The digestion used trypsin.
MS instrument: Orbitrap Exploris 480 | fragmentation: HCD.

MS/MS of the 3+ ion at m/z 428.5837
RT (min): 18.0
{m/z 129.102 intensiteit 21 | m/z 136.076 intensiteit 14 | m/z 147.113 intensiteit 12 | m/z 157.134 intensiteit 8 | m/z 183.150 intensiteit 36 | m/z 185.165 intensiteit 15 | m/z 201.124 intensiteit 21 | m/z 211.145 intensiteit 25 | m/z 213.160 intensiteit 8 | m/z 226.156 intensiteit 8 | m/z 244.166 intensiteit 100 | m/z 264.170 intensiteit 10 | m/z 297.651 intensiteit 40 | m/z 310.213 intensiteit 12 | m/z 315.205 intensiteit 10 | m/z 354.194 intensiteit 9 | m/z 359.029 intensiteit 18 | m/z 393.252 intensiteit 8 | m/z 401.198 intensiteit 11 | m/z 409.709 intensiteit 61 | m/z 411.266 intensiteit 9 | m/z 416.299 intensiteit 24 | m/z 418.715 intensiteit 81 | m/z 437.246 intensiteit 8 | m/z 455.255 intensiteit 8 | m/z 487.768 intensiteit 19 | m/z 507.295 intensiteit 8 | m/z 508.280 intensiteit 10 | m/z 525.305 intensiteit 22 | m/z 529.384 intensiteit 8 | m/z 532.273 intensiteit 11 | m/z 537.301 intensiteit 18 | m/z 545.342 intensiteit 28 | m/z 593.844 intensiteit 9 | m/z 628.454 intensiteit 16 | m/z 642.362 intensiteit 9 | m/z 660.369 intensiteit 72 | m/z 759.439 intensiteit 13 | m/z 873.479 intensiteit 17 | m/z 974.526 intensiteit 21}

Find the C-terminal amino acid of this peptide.
Lysine, written K.

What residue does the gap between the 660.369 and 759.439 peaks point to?
Observed 99.070, residue mass 99.068, matched to valine (V).

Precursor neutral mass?
First m/z − 1.00728, then × 3: 1282.729 Da.

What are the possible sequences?
PLVTNVDEIRK, almost certain, 99%

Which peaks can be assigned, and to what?
y1 147.113 | y3 416.299 | y4 545.342 | y5 660.369 | y6 759.439 | y7 873.479 | y7^2 437.246 | y8 974.526 | y8^2 487.768 | y9^2 537.301 | y10^2 593.844 | b2 211.145 | b3 310.213 | b5 525.305 | y1-H2O 129.102 | y4-H2O^2 264.170 | y5-H2O 642.362 | b4-H2O 393.252 | b5-H2O 507.295 | b5-NH3 508.280 | a2 183.150 | int LV-CO 185.165 | int VT 201.124 | int LV 213.160

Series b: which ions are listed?
b2, b3 and b5.

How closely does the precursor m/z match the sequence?
Error in ppm: +3.7 (calculated m/z 428.5821).

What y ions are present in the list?
y1, y3, y4, y5, y6, y7, y8, y9 and y10.

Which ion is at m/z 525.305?
The peak at m/z 525.305 is b5: the first 5 residues (PLVTN), charge 1+.